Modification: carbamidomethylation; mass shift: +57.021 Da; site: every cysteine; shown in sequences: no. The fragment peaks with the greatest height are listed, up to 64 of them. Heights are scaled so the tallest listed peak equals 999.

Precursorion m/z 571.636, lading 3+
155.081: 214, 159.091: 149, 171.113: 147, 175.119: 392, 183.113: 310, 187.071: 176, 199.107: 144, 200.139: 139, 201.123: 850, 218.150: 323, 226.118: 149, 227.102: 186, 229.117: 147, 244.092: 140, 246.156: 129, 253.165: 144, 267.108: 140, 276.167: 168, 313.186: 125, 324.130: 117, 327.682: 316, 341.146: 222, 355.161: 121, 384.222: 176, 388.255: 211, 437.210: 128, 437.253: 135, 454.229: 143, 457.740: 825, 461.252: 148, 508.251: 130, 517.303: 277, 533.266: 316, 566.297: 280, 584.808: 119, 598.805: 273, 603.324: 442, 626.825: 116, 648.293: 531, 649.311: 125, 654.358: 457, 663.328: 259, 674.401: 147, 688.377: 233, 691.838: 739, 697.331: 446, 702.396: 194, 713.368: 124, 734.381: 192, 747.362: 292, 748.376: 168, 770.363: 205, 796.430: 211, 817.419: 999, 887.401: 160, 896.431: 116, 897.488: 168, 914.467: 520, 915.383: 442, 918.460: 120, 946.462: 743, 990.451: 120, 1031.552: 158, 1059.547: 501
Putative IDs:
- LREFGVDELHEGIAK: confident, 99%
Modifications: none
Monoisotopic mass: 1711.8893 Da
Share of listed intensity explained: 48%
Cleavages seen: 9 of 14
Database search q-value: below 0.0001
Protein match: Amidohydrolase family protein (SPO2468, Q5LQM0)
Protein's organism: Ruegeria pomeroyi
Residues the ladder does not order: L1-G5, A14-K15
Peak identities: [(218.15, "y2"), (388.26, "y4"), (517.30, "y5"), (654.36, "y6"), (327.68, "y6^2"), (384.22, "y7^2"), (603.32, "b5"), (702.40, "b6"), (817.42, "b7"), (946.46, "b8"), (1059.55, "b9"), (598.81, "b10^2"), (663.33, "b11^2"), (691.84, "b12^2"), (748.38, "b13^2"), (200.14, "y2-H2O"), (201.12, "y2-NH3"), (253.17, "b2-NH3"), (674.40, "a6"), (1031.55, "a9"), (171.11, "int(GI)"), (187.07, "int(EG)"), (267.11, "int(HE)"), (324.13, "int(HEG)"), (437.21, "int(LHEG)")]

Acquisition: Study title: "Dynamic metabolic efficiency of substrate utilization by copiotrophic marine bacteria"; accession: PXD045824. Organisms in this study: Alteromonas macleodii and Ruegeria pomeroyi DSS-3. Sample conditions: strain: DSS-3; material: cells; medium: acetate. Enzyme: trypsin. Data acquired on Orbitrap Fusion.